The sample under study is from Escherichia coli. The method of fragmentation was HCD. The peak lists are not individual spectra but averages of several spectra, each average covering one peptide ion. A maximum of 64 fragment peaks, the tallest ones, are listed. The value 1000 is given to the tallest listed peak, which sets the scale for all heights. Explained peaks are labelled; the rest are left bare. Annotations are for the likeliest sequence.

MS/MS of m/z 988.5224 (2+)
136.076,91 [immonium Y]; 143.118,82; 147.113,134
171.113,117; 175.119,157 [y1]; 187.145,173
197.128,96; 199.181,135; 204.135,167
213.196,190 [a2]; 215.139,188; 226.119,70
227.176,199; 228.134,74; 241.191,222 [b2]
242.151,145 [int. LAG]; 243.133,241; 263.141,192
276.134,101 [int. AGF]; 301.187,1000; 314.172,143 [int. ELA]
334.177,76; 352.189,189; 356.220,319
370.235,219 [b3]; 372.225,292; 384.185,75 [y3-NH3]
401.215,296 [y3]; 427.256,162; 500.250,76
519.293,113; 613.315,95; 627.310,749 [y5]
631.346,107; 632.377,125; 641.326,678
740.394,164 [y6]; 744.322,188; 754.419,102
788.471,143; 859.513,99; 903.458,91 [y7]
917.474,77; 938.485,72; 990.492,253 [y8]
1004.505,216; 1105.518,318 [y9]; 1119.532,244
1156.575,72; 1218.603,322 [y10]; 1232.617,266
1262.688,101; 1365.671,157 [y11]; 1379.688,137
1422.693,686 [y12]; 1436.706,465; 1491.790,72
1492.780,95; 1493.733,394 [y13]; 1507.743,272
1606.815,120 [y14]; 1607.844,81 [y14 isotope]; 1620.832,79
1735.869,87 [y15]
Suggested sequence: IL[Methyl]ELAGFLDSYIPEPER
Reliability: very high, 99%
Bonds covered: 13 of 16
Stretches of unproven order: I1-L2, P13-E14, P15-E16